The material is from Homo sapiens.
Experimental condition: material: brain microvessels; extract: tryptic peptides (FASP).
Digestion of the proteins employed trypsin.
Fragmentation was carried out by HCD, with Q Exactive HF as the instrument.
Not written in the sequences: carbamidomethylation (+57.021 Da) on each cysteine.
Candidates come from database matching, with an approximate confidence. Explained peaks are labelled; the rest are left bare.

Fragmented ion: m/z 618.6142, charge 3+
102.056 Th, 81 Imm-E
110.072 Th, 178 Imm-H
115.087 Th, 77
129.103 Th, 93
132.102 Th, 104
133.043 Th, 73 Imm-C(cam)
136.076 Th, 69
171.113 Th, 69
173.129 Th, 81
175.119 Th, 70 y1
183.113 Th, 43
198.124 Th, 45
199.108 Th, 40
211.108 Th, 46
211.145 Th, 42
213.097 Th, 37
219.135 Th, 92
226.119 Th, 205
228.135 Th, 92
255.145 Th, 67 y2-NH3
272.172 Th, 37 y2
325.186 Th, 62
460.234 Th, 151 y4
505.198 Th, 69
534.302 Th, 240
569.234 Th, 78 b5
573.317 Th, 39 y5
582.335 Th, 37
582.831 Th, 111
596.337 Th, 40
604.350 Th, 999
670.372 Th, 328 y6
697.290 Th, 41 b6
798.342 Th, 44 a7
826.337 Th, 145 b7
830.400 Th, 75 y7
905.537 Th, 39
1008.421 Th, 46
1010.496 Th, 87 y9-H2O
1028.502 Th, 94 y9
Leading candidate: HSQTDQEPTCPLGMPR
Reliability: 0.99
Other contenders: n/a
Intensity explained: 36% | Cleavages seen: 9 of 15 | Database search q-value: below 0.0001 | Taxon: Homo sapiens | Precursor neutral mass: 1852.821 Da | Specificity: one end was not made by the enzyme | Stretches of unproven order: H1-D5, P8-T9, G13-M14